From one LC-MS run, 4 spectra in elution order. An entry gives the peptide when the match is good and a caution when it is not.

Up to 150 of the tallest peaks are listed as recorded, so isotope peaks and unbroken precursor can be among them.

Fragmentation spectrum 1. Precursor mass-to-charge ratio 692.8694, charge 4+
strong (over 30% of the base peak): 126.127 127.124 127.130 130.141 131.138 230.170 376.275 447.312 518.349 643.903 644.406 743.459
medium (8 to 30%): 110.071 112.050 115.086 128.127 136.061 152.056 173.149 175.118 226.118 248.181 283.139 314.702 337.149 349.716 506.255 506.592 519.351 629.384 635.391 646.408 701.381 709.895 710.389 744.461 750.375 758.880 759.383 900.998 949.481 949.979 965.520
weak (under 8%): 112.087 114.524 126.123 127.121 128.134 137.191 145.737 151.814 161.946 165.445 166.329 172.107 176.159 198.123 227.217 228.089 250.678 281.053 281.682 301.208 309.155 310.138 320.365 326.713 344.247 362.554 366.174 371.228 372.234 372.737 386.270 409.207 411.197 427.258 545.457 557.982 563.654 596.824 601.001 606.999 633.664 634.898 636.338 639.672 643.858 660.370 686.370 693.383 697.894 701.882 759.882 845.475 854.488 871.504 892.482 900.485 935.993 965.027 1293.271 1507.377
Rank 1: [TMT6plex]-RRSS[Phospho]PSARPPDVPGQQPQAAK[TMT6plex] (prob. 70%) or [TMT6plex]-RRS[Phospho]SPSARPPDVPGQQPQAAK[TMT6plex] (prob. 20%)
Fragment assignments, taking the likeliest candidate:
reporter	127.130
reporter	130.141
reporter	127.124
reporter	126.127
reporter	131.138
y3	518.349
y5	743.459
intact tag	230.170
y1	376.275
y2	447.312
reporter	128.127
b11++ 13C	759.383
y5 13C	744.461
b11++	758.880
y4-NH3	629.384
y4	646.408
internal PGQ	283.139
b11+++ 13C	506.592
b11+++	506.255
b11-H3PO4++	709.895
y3 13C	519.351
b15++ 13C	949.979
b15++	949.481
b4-H3PO4++	349.716
reporter	128.134
y5++	372.234
b11++ 13C2	759.882
internal PPD	310.138
y6-NH3	854.488
b1	386.270
internal PPDV	409.207
internal PGQQ	411.197
b15-H3PO4++	900.485
reporter	126.123
reporter	127.121
Imm-R-NH3	112.087
y5++ 13C	372.737

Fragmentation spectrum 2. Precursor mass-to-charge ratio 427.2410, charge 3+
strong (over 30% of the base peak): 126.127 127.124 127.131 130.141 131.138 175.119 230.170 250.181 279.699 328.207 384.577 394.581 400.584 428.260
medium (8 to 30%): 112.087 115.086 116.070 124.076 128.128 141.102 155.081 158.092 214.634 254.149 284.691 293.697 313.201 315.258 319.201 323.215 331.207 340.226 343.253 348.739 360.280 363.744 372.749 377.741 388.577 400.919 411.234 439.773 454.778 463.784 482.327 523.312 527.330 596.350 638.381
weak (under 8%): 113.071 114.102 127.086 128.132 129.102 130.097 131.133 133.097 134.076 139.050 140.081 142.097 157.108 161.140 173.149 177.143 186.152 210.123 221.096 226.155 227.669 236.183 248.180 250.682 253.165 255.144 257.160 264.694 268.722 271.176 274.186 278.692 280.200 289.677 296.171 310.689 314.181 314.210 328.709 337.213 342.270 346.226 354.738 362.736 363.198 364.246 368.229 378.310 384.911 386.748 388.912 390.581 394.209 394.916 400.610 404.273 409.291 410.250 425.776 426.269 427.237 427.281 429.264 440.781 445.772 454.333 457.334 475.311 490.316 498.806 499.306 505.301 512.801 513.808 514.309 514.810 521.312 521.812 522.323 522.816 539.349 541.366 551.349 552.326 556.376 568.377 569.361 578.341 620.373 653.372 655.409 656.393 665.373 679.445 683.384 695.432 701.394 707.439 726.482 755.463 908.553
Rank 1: [TMT6plex]-LRSS[Phospho]VPGVR (prob. 85%) or [TMT6plex]-LRS[Phospho]SVPGVR (prob. 15%)
PTMs: a TMT 6/10/11-plex tag on the N-terminus and phosphorylation on S4; Matched intensity: 51%; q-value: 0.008; Residues whose order the peaks leave open: none
Fragment assignments, taking the likeliest candidate:
reporter	126.127
y1	175.119
b4-H3PO4++	328.207
reporter	131.138
b2++	250.181
reporter	127.131
reporter	130.141
intact tag	230.170
reporter	127.124
precursor-H3PO4+++	394.581
y4-NH3	411.234
reporter	128.128
y3	331.207
b7-H3PO4++	454.778
y4++	214.634
internal PG	155.081
y1-NH3	158.092
b2-NH3	482.327
Imm-R-NH3	112.087
b1	343.253
internal VPG	254.149
b5-H3PO4++	377.741
y6-H3PO4	596.350
b3++	293.697
y5	527.330
a1	315.258
b3-H2O++	284.691
y3-NH3	314.181
y2-NH3	257.160
precursor-H3PO4+++ 13C	394.916
y7-H3PO4	683.384
b3-NH3	569.361
b7-H3PO4	908.553
y4-H2O	410.250
b4-H3PO4++ 13C	328.709
b3-H2O	568.377
b4-H3PO4	655.409
y2	274.186
internal PG-CO	127.086
reporter	128.132
reporter	131.133
y1-H2O	157.108
precursor+++	427.237
b2++ 13C	250.682

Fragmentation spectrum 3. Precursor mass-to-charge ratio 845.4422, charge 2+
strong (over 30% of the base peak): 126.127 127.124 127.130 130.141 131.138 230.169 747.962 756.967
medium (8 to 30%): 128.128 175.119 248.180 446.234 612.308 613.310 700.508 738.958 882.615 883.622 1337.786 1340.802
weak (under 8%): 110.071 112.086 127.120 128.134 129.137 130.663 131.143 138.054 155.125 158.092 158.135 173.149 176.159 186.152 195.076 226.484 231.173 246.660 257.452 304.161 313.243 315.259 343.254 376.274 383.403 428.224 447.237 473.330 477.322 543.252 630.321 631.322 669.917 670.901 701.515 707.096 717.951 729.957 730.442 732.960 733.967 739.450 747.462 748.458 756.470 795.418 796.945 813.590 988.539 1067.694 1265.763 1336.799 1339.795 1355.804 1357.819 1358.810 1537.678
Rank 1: [TMT6plex]-LK[TMT6plex]LS[Phospho]PS[Phospho]PSSR (prob. 95%)
PTMs: a TMT 6/10/11-plex tag on the N-terminus, a TMT 6/10/11-plex tag on K2, phosphorylation on S4 and phosphorylation on S6; Matched intensity: 62%; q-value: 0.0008; Residues whose order the peaks leave open: S4-S6, P7-S9
Fragment assignments:
reporter	130.141
reporter	127.130
reporter	126.127
reporter	127.124
intact tag	230.169
reporter	131.138
reporter	128.128
y4	446.234
y6-H3PO4	612.308
y1	175.119
b4-H3PO4 13C	883.622
y6-H3PO4 13C	613.310
b2	700.508
b4-H3PO4	882.615
reporter	128.134
a1	315.259
y4 13C	447.237
Imm-R-NH3	112.086
intact tag 13C	231.173
b1	343.254
y4-H2O	428.224
b3	813.590
y1-NH3	158.092
reporter	131.143
reporter	129.137
reporter	127.120
b2 13C	701.515

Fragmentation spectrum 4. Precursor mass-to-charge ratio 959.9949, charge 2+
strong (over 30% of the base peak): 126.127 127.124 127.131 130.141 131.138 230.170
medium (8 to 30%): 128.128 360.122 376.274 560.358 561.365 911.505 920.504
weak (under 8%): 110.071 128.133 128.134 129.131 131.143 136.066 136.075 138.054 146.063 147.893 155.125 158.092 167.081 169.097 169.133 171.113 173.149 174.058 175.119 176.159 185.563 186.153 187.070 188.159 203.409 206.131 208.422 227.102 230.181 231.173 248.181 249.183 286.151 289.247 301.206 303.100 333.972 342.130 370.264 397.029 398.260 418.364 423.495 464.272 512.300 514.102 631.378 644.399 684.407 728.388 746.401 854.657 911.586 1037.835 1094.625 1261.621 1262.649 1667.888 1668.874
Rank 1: [Acetyl]-MEGISNFK[TMT6plex]T[Phospho]PSK[TMT6plex] (prob. 90%) or [Acetyl]-MEGIS[Phospho]NFK[TMT6plex]TPSK[TMT6plex] (prob. 5%)
PTMs: acetylation on the N-terminus, a TMT 6/10/11-plex tag on K8, phosphorylation on T9 and a TMT 6/10/11-plex tag on K12; Matched intensity: 75%; Residues whose order the peaks leave open: I4-T9, P10-S11
Fragment assignments, taking the likeliest candidate:
reporter	127.131
reporter	130.141
reporter	126.127
intact tag	230.170
reporter	127.124
reporter	131.138
reporter	128.128
y3	560.358
y1	376.274
b3	360.122
y3 13C	561.365
b2	303.100
reporter	128.134
a1	146.063
b1	174.058
reporter	128.133
intact tag 13C	231.173
reporter	129.131
reporter	131.143

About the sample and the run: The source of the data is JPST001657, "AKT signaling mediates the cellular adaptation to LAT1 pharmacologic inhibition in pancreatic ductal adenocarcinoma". The biological material was derived from Homo sapiens. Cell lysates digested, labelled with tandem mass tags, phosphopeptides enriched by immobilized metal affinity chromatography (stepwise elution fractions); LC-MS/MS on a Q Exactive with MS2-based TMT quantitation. The peptides result from digestion with trypsin. Analysis was carried out on Q Exactive.